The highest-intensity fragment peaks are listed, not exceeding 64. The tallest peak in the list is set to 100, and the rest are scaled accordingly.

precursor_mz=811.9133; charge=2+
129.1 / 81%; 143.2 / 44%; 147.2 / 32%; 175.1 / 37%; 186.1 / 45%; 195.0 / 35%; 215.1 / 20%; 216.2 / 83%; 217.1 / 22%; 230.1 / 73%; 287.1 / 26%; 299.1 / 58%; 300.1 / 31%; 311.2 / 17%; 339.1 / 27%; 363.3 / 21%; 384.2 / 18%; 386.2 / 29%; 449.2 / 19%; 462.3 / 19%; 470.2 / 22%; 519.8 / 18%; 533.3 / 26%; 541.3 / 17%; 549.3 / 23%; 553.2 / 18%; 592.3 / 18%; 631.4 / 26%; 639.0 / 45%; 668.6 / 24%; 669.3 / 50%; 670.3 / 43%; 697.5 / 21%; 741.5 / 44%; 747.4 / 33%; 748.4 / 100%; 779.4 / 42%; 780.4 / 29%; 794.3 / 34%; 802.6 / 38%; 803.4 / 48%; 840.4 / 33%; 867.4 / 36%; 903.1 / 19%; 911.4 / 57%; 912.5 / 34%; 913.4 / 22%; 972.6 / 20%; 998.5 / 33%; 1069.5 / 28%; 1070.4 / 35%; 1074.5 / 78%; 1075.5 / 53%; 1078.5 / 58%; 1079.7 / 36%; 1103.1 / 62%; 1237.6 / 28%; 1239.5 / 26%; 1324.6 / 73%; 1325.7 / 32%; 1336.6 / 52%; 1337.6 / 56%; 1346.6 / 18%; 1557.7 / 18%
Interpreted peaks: 129.1 y1-H2O | 1074.5 y10 | 1324.6 y12 | 299.1 b3 | 911.4 y9 | 1075.5 y10 iso1 | 741.5 y7 | 143.2 a2 | 802.6 parent-H2O^2+ | 912.5 y9 iso1 | 840.4 y8 | 1325.7 y12 iso1 | 147.2 y1 | 386.2 b4 | 1237.6 y11 | 533.3 y5 | 549.3 b5 | 363.3 y3 | 462.3 y4
Peptide matches: {"GLQSYYAVAHAVSEK": "98%"}
Modified residues: none
Molecular formula: C73H111N19O23
Calculated monoisotopic mass: 1621.8100 Da
Error: +1.2 ppm
Share of listed intensity explained: 34%
Bonds covered: 10 of 14
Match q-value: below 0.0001
Stretches of unproven order: G1-Q3, A9-H10, S13-E14

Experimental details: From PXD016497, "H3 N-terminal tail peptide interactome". The analysed material came from Xenopus laevis. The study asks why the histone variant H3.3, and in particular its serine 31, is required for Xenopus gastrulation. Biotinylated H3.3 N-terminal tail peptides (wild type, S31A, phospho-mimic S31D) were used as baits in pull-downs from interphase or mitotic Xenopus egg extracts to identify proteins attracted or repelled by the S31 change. Sample details: material: egg extract; extract: biotinylated H3.3 N-terminal tail peptide pull-down, streptavidin beads. Protein cleavage by trypsin. Fragment spectra were generated by HCD and measured on Orbitrap Fusion. MS2 resolution: low (0.5 m/z tolerance).